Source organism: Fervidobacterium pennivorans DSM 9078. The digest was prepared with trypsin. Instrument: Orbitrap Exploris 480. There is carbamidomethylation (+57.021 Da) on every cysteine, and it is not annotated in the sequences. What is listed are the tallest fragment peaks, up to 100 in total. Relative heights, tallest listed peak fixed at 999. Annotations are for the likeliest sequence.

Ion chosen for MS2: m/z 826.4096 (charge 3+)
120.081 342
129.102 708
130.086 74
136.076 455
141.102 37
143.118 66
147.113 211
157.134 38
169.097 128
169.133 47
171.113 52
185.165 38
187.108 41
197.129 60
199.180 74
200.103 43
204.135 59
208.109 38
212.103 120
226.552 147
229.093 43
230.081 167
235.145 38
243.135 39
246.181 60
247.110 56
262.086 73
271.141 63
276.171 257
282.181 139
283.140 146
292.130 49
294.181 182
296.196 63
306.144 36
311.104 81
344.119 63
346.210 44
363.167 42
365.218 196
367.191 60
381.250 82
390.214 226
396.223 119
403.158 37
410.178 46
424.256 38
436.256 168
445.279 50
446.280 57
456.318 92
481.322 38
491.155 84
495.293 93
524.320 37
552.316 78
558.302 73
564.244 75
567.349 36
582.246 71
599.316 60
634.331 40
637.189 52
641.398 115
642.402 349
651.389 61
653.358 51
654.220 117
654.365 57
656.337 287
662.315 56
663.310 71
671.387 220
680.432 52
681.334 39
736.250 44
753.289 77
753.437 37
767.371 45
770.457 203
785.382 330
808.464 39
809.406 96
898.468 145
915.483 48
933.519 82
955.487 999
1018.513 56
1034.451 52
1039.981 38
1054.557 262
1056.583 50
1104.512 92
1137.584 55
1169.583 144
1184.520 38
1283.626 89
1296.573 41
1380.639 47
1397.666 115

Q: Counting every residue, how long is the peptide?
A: Peptide length = 22 residues.

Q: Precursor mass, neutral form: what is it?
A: 2476.207 Da, from (m/z − 1.00728) × 3.

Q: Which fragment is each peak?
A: 147.113 -> y1 +K, 294.181 -> y2 +F, 365.218 -> y3 +A, 436.256 -> y4 +A, 599.316 -> y5 +Y, 656.337 -> y6 +G, 785.382 -> y7 +E, 898.468 -> y8 +L, 955.487 -> y9 +G, 1054.557 -> y10 +V, 1169.583 -> y11 +D, 1283.626 -> y12 +N, 1397.666 -> y13 +N, 276.171 -> b2 +FK, 390.214 -> b3 +N, 558.302 -> b5 +PA, 671.387 -> b6 +I, 770.457 -> b7 +V, 933.519 -> b8 +Y, 129.102 -> y1-H2O, 130.086 -> y1-NH3, 767.371 -> y7-H2O, 1380.639 -> y13-NH3, 271.141 -> b5-NH3++, 654.365 -> b6-NH3, 141.102 -> int PA-CO, 143.118 -> int GL-CO, 169.097 -> int PA, 171.113 -> int GL, 212.103 -> int NP, 229.093 -> int NN, 243.135 -> int LE, 262.086 -> int M[+15.9949]N, 282.181 -> int PAI, 283.140 -> int NPA, 292.130 -> int GYA, 306.144 -> int YAA, 311.104 -> int YM[+15.9949], 344.119 -> int NND, 363.167 -> int GYAA, 381.250 -> int PAIV, 396.223 -> int NPAI, 491.155 -> int M[+15.9949]NND, 120.081 -> Imm-F, 136.076 -> Imm-Y

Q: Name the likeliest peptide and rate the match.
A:
1. FKNPAIVYM[+15.9949]NNDVGLEGYAAFK (99%)

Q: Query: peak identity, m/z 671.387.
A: m/z 671.387 is identified as b6, representing the first 6 residues (FKNPAI), charge 1+.

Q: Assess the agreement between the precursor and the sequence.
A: Taking 826.4105 as the calculated m/z, the error equals -1.1 ppm.

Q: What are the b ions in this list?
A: b2, b3, b5, b6, b7 and b8.

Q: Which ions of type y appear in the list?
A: y1, y2, y3, y4, y5, y6, y7, y8, y9, y10, y11, y12 and y13.